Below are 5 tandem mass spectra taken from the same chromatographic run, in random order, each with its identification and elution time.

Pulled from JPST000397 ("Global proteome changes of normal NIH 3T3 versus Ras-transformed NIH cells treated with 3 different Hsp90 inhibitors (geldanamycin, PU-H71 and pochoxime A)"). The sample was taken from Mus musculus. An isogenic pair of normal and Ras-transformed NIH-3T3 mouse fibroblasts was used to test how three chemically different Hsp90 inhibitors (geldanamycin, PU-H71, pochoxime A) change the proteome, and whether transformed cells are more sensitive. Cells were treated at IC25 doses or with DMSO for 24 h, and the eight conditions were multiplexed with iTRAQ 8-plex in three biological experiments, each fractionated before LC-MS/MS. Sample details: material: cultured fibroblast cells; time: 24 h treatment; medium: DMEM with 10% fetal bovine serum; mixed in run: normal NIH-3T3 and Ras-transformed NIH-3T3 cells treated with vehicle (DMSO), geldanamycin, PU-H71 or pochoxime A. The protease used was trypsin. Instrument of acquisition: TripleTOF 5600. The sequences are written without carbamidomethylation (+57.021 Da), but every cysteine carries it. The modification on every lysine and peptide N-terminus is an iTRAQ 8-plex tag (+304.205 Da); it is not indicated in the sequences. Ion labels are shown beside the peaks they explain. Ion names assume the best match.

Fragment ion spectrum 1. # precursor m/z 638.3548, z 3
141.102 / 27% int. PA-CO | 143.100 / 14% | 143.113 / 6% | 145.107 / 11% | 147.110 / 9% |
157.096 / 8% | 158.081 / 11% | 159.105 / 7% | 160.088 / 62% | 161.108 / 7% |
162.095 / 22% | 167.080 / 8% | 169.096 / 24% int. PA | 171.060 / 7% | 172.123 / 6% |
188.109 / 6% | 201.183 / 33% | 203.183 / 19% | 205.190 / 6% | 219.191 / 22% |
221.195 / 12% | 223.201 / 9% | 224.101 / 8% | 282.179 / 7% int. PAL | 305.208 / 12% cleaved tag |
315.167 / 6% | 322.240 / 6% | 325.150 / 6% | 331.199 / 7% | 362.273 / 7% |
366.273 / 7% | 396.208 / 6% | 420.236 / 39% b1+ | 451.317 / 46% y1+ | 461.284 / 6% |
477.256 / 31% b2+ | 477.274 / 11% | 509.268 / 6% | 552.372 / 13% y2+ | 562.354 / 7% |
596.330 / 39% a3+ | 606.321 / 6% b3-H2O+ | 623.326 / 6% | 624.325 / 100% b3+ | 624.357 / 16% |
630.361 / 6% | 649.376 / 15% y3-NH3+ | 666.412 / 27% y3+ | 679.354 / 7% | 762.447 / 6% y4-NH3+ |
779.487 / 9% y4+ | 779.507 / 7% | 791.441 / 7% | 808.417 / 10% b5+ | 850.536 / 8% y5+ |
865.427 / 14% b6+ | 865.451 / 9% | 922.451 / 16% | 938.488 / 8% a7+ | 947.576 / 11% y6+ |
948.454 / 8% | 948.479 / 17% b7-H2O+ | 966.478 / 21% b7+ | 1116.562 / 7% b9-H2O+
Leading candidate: DGFPSGTPALNTK (confidence 99%)
Retention time: 26.9 min

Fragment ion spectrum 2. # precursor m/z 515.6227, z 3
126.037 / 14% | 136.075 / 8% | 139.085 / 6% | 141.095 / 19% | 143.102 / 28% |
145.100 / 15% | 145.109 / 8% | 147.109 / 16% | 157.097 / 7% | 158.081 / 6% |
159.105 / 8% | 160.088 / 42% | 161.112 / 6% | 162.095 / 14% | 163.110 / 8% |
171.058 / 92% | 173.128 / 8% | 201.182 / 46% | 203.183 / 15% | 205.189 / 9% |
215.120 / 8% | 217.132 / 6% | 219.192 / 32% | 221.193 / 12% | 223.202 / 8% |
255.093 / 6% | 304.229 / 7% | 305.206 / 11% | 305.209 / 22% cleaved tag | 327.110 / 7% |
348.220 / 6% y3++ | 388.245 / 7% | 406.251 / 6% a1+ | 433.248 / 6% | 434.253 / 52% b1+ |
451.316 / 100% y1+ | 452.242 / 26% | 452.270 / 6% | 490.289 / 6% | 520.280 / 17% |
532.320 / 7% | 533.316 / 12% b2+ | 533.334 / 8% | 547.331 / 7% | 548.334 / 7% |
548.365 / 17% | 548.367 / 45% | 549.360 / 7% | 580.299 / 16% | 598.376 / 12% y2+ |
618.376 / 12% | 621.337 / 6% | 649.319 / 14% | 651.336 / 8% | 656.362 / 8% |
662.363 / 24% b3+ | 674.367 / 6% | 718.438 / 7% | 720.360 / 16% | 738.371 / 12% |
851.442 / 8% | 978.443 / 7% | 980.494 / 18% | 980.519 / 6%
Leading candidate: EVEMGPFK (confidence 99%)
Retention time: 28.6 min

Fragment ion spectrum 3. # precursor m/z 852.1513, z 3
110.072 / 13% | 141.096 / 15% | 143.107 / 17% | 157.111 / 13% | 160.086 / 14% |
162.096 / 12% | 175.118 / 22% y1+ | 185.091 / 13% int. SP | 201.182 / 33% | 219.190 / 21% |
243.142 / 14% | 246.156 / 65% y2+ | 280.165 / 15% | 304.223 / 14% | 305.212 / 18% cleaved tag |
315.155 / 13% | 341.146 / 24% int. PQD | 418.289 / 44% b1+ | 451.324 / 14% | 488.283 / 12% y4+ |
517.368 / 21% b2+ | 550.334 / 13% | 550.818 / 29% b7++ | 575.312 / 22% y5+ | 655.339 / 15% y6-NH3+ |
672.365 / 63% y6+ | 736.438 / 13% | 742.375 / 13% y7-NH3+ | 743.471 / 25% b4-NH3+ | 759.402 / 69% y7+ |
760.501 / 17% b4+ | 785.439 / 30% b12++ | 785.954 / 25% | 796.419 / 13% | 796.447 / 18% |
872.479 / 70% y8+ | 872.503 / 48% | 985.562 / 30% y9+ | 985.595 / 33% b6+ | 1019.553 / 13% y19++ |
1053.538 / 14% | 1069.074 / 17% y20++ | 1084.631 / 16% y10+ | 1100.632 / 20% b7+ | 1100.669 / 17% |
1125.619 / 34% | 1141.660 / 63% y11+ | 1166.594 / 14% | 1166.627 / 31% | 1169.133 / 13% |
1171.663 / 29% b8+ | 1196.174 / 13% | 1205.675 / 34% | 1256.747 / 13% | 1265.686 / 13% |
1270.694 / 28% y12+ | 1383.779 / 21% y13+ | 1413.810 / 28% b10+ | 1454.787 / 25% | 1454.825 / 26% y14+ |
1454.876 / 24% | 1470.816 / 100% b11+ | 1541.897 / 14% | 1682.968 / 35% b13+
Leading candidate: LVSRPQDALEGVILSPSLEAR (confidence 99%)
Retention time: 43.2 min

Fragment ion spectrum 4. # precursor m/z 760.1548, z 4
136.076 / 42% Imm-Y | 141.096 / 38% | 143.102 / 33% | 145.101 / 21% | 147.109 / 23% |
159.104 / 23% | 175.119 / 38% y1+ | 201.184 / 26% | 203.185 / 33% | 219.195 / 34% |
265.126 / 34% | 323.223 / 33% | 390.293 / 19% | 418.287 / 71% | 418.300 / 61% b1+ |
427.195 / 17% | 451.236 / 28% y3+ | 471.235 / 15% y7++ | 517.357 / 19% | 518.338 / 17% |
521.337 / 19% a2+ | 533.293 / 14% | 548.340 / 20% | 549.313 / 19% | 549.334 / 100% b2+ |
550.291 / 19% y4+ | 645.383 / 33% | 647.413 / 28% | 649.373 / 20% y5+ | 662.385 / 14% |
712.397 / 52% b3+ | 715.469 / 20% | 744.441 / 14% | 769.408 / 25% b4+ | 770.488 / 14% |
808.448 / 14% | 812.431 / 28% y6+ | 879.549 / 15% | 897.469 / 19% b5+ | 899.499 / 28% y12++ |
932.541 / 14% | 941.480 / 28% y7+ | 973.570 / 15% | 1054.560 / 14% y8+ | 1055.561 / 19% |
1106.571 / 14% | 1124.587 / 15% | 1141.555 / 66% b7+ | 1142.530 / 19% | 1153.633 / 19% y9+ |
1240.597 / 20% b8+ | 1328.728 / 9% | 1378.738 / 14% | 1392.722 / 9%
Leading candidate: LMYGQEDVPKDVLEYVVFER (confidence 99%)
Retention time: 51.8 min

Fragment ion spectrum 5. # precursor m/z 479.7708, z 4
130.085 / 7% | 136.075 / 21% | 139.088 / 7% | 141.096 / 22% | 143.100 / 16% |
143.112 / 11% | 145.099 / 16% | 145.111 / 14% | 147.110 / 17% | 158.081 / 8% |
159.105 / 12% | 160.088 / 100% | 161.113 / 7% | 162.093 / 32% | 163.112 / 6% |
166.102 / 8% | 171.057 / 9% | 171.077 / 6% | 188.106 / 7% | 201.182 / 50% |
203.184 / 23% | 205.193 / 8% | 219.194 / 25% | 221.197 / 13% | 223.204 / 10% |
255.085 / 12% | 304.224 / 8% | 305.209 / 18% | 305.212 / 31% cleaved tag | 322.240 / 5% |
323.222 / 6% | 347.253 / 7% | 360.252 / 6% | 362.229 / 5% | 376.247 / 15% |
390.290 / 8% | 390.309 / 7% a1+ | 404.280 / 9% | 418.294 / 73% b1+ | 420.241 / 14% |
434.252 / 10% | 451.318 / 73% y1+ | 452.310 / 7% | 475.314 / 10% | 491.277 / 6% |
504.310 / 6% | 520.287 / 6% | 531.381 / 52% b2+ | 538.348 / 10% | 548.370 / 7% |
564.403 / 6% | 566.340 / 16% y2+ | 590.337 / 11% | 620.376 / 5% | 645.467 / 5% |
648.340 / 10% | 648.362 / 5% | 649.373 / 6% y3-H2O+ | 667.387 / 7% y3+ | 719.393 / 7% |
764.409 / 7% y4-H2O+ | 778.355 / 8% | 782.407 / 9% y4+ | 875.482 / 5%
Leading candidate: ILIANTGM[Oxidation]DTDK (confidence 98%)
Retention time: 26.9 min